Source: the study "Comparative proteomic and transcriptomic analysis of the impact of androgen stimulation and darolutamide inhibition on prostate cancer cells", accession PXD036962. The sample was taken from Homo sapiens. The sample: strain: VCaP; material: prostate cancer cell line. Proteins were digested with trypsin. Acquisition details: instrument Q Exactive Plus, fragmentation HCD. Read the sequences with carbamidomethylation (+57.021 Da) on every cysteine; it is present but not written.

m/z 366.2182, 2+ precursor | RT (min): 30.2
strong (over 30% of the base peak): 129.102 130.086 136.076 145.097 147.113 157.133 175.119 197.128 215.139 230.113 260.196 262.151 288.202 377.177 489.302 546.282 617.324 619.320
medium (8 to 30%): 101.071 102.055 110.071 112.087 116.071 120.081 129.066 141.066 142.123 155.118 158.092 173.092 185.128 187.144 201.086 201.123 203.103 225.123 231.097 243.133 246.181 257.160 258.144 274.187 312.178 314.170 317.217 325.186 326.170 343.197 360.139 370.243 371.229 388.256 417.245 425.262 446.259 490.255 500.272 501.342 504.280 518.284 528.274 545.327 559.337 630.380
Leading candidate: TALEAVK, probability 40%; else TAVAIEK, probability 35%; else TLAEVAK, probability 25%
Explained peaks for the leading candidate: y1 147.113 | y2 246.181 | y3 317.217 | y4 446.259 | y6 630.380 | b2 173.092 | y1-H2O 129.102 | y1-NH3 130.086 | a2 145.097 | imm(E) 102.055